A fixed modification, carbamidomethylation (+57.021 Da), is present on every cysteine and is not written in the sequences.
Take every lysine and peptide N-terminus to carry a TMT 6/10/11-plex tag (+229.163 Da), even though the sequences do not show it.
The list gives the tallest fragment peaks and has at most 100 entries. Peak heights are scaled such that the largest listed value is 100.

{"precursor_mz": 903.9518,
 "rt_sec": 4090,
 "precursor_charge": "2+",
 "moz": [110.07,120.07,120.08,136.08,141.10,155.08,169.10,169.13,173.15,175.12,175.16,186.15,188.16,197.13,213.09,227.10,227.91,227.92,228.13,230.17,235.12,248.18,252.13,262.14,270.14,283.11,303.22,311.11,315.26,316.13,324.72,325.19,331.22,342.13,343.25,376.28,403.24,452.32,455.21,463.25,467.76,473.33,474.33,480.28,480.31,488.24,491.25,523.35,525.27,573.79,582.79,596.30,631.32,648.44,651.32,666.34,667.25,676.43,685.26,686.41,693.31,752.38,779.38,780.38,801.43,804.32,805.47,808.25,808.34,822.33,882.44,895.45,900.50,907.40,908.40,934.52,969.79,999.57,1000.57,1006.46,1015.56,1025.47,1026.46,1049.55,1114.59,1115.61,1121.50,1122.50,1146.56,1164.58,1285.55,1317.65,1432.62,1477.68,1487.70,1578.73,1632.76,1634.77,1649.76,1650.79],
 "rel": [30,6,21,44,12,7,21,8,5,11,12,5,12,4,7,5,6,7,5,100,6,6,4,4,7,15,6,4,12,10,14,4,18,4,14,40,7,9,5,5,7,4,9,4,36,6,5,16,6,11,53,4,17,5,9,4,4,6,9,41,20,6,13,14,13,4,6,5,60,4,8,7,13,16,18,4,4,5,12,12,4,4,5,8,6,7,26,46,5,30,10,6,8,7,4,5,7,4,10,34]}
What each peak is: y1 +K (376.28); y2 +F (523.35); y3 +Y (686.41); y4 +D (801.43); y5 +V (900.50); y6 +V (999.57); y7 +D (1114.59); b1 +T (331.22); b2 +C (491.25); b4 +SD (693.31); b5 +D (808.34); b6 +V (907.40); b7 +V (1006.46); b8 +D (1121.50); a1 (303.22); a2 (463.25); prec-17^2 (895.45); F immonium (120.08); Y immonium (136.08); cleaved tag (230.17); b6+i (908.40); y7+i (1115.61)
Match: TCSDDVVDYFK
Certainty: confident
Competing matches: -
Molecular formula: C74[13C]8H125N15[15N]2O26S
Mass error: -1.2 ppm
Share of listed intensity explained: 40%
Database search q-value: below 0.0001
Protein match: 28S rRNA (cytosine-C(5))-methyltransferase (NSUN5, Q96P11)
Organism: Homo sapiens
Order taken from the database: S3-D4

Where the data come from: Derived from Homo sapiens. Sample details: strain: HEK293; material: cell lysate; treatment: anti-myc co-immunoprecipitation (PMP22 bait); extract: anti-myc immunoprecipitate; method: TMT 6-plex, MudPIT LC-MS/MS. Digestion protease: trypsin. The experiment used HCD for fragmentation.